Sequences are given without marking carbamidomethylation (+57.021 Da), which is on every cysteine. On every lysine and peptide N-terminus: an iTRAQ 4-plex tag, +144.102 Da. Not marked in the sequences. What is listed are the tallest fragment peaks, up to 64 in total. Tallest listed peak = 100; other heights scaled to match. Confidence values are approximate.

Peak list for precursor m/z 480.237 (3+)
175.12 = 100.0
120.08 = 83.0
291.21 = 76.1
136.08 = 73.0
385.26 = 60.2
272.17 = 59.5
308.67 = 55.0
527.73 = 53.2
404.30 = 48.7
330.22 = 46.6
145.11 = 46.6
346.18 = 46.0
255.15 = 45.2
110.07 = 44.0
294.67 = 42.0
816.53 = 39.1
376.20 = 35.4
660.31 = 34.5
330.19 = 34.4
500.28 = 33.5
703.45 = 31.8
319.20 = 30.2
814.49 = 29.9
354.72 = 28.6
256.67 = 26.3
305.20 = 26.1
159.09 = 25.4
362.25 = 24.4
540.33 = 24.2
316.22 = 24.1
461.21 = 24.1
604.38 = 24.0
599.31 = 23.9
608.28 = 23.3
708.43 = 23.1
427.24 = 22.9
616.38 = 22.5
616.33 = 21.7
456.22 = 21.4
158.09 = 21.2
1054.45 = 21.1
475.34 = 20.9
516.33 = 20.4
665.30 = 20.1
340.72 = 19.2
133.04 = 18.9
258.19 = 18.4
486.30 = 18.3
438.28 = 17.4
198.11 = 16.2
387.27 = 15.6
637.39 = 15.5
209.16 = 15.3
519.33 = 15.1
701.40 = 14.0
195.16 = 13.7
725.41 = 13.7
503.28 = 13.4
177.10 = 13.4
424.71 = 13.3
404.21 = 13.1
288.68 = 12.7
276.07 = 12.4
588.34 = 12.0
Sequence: RWEYCDIPR (prob. 99%)
Formula: C61[13C]3H95N18[15N]O17S
Matched intensity: 38%
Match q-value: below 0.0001
Protein: Plasminogen (Plg, P20918)
Protein positions: 253-261
Measured neutral mass: 1437.689 Da
Residues whose order the peaks leave open: R1-E3
Explained peaks: y(1) = 175.12; y(2) = 272.17; y(3) = 385.26; y(4) = 500.28; y(5) = 660.31; b(3) = 616.33; b(3)^2 = 308.67; b(6) = 1054.45; b(6)^2 = 527.73; y(1)-17 = 158.09; y(2)-17 = 255.15; b(3)-17 = 599.31; b(5)-18^2 = 461.21; a(3) = 588.34; immonium C(cam) = 133.04; immonium Y = 136.08; immonium W = 159.09; cleaved tag = 145.11

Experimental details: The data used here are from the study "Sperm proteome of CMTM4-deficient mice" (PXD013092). The sample originates from Mus musculus. Recorded for this sample: material: sperm; itraq mix: Cmtm4 knockout and wild type. Protease for the digest: trypsin. Measured on Q Exactive.